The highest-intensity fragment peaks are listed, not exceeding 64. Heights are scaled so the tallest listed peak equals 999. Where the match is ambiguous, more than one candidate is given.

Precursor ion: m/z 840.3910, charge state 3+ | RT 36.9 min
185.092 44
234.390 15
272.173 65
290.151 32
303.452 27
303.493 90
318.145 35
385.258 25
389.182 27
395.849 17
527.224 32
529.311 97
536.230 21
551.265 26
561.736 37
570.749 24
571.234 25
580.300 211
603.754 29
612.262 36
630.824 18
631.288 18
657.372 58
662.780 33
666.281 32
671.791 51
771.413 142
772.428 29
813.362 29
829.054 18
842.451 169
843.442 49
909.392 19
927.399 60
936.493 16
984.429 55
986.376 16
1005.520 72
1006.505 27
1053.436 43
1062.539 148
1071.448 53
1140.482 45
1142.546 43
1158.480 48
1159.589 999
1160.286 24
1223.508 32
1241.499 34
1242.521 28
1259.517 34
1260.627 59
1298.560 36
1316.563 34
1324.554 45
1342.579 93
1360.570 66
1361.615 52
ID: SPTAGHDFNGSSTTPGYANQGSLPR [confident, 99%]
Mods: none
Molecular formula: C106H159N33O39
Explained intensity: 81%
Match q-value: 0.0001
Order not fixed by the main ion series: S1-P2, T3-H6, G21-S22, P24-R25
Interpreted peaks: 1159.589 is y11, 580.300 is y11++, 842.451 is y8, 1062.539 is y10, 771.413 is y7, 529.311 is y5, 1342.579 is b14-H2O, 1005.520 is y9, 1360.570 is b14, 272.173 is y2, 927.399 is b9, 1260.627 is y12, 657.372 is y6, 984.429 is b10, 1071.448 is b11, 671.791 is b14-H2O++, 1158.480 is b12, 1140.482 is b12-H2O, 185.092 is b2, 1053.436 is b11-H2O, 1142.546 is y11-NH3, 318.145 is int. PGY, 1259.517 is b13, 666.281 is b7, 527.224 is b11-H2O++, 813.362 is b8, 1242.521 is b13-NH3, 389.182 is int. PGYA, 551.265 is b6, 385.258 is y3, 571.234 is b12-NH3++, 570.749 is b12-H2O++, 536.230 is b11++, 909.392 is b9-H2O, 630.824 is y12++, 631.288 is int. PGYANQ

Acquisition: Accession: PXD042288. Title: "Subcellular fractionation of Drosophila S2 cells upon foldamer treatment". The biological source of the sample is Drosophila melanogaster. The proteins had been digested by trypsin. Acquisition: HCD on Q Exactive HF.